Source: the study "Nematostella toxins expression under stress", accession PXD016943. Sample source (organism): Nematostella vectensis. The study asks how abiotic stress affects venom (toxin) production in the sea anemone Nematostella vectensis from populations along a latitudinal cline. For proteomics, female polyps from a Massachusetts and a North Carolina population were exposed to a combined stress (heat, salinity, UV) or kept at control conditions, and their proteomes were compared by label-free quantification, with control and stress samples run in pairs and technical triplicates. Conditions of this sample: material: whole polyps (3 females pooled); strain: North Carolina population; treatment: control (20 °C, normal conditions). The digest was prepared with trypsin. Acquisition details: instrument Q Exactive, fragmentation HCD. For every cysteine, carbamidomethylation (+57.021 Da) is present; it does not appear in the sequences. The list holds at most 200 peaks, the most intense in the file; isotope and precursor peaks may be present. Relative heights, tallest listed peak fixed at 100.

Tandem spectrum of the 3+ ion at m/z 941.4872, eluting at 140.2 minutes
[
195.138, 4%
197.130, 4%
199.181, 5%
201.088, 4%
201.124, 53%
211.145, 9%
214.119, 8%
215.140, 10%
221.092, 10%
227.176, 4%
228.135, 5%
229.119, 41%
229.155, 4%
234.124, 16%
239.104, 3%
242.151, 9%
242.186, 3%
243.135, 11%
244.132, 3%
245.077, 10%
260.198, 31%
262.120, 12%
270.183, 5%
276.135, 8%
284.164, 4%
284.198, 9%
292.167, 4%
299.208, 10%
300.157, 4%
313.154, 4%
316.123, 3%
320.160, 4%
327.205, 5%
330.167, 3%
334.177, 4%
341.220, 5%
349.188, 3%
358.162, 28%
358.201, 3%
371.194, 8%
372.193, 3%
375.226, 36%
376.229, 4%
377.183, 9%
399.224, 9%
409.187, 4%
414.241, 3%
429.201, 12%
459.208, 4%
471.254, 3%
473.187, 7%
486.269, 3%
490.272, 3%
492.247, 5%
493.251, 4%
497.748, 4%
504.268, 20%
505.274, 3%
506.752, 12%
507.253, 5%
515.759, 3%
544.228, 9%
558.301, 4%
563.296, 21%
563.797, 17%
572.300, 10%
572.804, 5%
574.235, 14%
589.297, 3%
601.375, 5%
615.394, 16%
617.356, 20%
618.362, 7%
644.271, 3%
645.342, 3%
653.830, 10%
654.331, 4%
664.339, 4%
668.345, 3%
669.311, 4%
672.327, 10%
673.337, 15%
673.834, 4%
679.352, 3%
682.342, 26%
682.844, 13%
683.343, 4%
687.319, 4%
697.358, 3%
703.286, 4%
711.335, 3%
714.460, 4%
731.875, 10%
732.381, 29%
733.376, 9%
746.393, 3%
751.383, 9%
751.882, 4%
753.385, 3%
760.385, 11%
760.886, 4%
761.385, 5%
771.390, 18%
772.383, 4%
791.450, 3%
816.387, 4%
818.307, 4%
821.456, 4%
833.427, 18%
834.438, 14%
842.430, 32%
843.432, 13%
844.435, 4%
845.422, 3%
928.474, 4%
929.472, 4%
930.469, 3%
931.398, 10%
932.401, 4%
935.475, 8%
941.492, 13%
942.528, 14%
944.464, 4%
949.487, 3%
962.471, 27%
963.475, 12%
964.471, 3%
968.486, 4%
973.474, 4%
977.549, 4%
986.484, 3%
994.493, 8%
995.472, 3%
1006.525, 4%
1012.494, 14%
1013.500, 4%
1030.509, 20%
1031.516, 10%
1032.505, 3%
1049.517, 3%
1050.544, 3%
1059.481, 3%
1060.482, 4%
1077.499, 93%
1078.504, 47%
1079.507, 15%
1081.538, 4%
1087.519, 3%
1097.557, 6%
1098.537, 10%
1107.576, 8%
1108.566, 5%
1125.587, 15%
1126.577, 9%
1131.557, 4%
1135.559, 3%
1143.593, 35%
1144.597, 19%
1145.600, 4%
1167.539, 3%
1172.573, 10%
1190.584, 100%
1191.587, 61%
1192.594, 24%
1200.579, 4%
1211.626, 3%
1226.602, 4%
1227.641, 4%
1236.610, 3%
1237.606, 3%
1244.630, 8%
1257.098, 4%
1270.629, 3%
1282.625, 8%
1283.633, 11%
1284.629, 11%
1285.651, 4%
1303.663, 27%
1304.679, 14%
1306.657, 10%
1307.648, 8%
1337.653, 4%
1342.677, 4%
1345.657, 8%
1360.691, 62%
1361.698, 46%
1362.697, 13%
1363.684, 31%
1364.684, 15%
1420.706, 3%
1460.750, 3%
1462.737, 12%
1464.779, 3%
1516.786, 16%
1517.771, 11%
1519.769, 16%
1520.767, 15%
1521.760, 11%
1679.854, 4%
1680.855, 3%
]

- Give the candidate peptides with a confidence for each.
  #1 DLEADKVASTLYGVGILDETDLEDIK: 99%

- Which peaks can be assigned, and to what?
  1190.584 is y10, 1077.499 is y9, 1360.691 is y12, 1191.587 is y10 M+1, 201.124 is a2, 1078.504 is y9 M+1, 1361.698 is y12 M+1, 229.119 is b2, 375.226 is y3, 1143.593 is b11, 842.430 is b8, 1363.684 is b13, 260.198 is y2, 732.381 is y6, 358.162 is b3, 962.471 is y8, 1303.663 is y11, 682.342 is b13^2, 1192.594 is y10 M+2, 563.296 is b11-18^2, 617.356 is y5, 504.268 is y4, 1030.509 is b10, 1144.597 is b11 M+1, 771.390 is b7, 833.427 is y7, 563.797 is b11-18^2 M+1, 1519.769 is b15, 1516.786 is y14, 1364.684 is b13 M+1, 1520.767 is b15 M+1, 673.337 is b13-18^2, 1079.507 is y9 M+2, 1125.587 is b11-18, 1012.494 is b10-18, 843.432 is b8 M+1, 682.844 is b13^2 M+1, 1362.697 is y12 M+2, 429.201 is b4, 506.752 is b10-18^2, 963.475 is y8 M+1, 1462.737 is b14, 243.135 is internal-LE, 760.385 is b15^2, 1521.760 is b15 M+2, 572.300 is b11^2, 653.830 is b12^2, 1306.657 is b12, 672.327 is b6, 299.208 is internal-KVA, 1172.573 is y10-18, 245.077 is internal-DE, 731.875 is b14^2, 1031.516 is b10 M+1, 221.092 is internal-YG, 215.140 is internal-TL, 544.228 is b5, 399.224 is internal-GILD, 751.383 is b15-18^2, 284.198 is internal-GIL, 377.183 is internal-YGVG, 1345.657 is b13-18, 935.475 is parent-18^3, 214.119 is internal-GVG, 618.362 is y5 M+1, 473.187 is internal-DLED, 507.253 is b10-18^2 M+1, 270.183 is internal-VGI, 761.385 is b15^2 M+2, 327.205 is internal-GVGI, 572.804 is b11^2 M+1, 199.181 is internal-IL-28, 1285.651 is y11-18, 334.177 is internal-LYG, 197.130 is internal-TL-18, 760.886 is b15^2 M+1, 227.176 is internal-IL, 673.834 is b13-18^2 M+1, 1342.677 is y12-18, 844.435 is b8 M+2, 683.343 is b13^2 M+2, 654.331 is b12^2 M+1, 459.208 is internal-LDET, 1060.482 is y9-17, 320.160 is internal-YGV, 1013.500 is b10-18 M+1, 376.229 is y3 M+1, 751.882 is b15-18^2 M+1, 1679.854 is y15, 201.088 is internal-EA, 1145.600 is b11 M+2, 944.464 is y8-18, 244.132 is internal-DK, 1680.855 is y15 M+1, 753.385 is b7-18, 964.471 is y8 M+2, 330.167 is a3, 505.274 is y4 M+1, 1059.481 is y9-18, 358.201 is y3-17, 242.186 is y2-18, 515.759 is b10^2

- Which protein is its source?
  Caspase-3 (NEMVEDRAFT_v1g234845, A7S364), residues 19 to 44.

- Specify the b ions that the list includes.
  b2, b3, b4, b5, b6, b7, b8, b10, b11, b12, b13, b14 and b15.

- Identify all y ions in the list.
  y2, y3, y4, y5, y6, y7, y8, y9, y10, y11, y12, y14 and y15.